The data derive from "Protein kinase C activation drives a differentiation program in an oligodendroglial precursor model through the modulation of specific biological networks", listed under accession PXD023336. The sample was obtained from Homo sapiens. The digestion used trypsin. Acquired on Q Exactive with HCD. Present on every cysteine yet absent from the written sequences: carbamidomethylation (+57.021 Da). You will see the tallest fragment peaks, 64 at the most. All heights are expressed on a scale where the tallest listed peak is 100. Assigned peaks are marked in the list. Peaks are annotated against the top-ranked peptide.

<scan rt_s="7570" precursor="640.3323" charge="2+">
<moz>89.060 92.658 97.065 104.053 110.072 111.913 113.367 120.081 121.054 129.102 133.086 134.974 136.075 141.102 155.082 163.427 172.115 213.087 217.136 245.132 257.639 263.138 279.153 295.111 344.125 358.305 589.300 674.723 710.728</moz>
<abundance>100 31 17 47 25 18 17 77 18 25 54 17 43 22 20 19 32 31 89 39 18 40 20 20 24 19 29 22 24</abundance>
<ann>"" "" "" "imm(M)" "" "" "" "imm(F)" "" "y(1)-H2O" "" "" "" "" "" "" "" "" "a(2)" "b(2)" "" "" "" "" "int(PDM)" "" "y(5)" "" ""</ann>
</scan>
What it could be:
#1 MIIWFPDMVK, uncertain, 60%
#2 something else, uncertain, 40%